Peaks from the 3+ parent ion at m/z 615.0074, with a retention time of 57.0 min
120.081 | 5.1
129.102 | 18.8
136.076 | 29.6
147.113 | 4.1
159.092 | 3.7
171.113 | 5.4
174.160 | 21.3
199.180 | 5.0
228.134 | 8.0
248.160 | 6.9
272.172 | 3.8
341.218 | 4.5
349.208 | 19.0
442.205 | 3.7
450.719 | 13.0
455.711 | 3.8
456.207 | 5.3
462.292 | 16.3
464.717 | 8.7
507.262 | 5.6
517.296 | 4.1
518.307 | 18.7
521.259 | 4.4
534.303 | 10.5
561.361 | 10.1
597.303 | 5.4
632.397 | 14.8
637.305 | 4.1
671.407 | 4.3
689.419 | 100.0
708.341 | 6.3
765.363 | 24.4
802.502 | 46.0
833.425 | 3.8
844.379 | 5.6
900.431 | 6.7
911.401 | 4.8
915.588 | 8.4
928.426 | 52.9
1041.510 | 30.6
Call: GVQHNTAGYLLGAVLTTK - 99%
Modified residues: none | Monoisotopic mass: 1841.9999 Da | Precursor error: +0.2 ppm | Explained intensity: 81% | Bonds covered: 12 of 17 | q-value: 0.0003 | Measured neutral mass: 1842.000 Da
Ion assignments:
147.113 y1
248.160 y2
349.208 y3
462.292 y4
561.361 y5
632.397 y6
689.419 y7
802.502 y8
915.588 y9
637.305 b6
708.341 b7
765.363 b8
928.426 b9
464.717 b9^2+
1041.510 b10
521.259 b10^2+
671.407 y7-18
911.401 b9-17
455.711 b9-18^2+
456.207 b9-17^2+
597.303 b12-18^2+
129.102 a2
900.431 a9
171.113 internal LG
228.134 internal VQ
341.218 internal LGAV
136.076 Imm-Y

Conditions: The sample was obtained from Candida albicans. Sample conditions: strain: SC5314; material: biofilm-derived extracellular vesicles; medium: RPMI 1640 with HEPES; time: 48 h biofilm growth. Proteolysis was carried out with trypsin. Instrument | Q Exactive HF.